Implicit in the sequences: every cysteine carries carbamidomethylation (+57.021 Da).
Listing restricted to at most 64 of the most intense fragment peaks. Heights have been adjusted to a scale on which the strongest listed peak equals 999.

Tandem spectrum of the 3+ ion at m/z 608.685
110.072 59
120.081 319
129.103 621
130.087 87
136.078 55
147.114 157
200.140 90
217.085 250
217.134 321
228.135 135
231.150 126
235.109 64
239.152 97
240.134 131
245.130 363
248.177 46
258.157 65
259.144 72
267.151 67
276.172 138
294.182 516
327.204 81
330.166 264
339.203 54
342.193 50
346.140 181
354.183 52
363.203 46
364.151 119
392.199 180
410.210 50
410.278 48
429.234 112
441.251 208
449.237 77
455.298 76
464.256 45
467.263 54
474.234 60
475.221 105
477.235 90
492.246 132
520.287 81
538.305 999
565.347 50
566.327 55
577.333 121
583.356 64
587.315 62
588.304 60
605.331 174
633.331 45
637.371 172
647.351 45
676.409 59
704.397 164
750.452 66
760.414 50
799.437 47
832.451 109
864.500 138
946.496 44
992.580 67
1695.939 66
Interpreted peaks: 147.11 = y1; 294.18 = y2; 441.25 = y3; 538.31 = y4; 637.37 = y5; 750.45 = y6; 864.50 = y7; 992.58 = y8; 1695.94 = y14; 276.17 = b2; 363.20 = b3; 492.25 = b4; 605.33 = b5; 704.40 = b6; 832.45 = b7; 129.10 = y1-H2O; 130.09 = y1-NH3; 258.16 = b2-H2O; 259.14 = b2-NH3; 474.23 = b4-H2O; 475.22 = b4-NH3; 587.32 = b5-H2O; 588.30 = b5-NH3; 248.18 = a2; 577.33 = a5; 200.14 = int. VQ-CO; 217.13 = int. PF-CO; 228.14 = int. VQ; 235.11 = int. FS; 245.13 = int. PF; 327.20 = int. NLV; 330.17 = int. SEI; 346.14 = int. FSE-H2O; 364.15 = int. FSE; 392.20 = int. PFF; 429.23 = int. SEIV; 455.30 = int. KNLV; 477.24 = int. FSEI; 120.08 = immonium F
Leading candidate: KFSEIVQKNLVPFFK, probability 0.99
Modified residues: none
Elemental formula: C89H138N20O21
Calculated monoisotopic mass: 1823.0345 Da
Matched intensity: 80%
Cleavages seen: 14 of 14
Order taken from the database: none

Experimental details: Biological source: Oryctolagus cuniculus. Sample details: strain: paternal line R; material: seminal plasma; extract: 1D SDS-PAGE gel slices, in-gel trypsin digest. Enzyme: trypsin. The peptides were measured on TripleTOF 5600.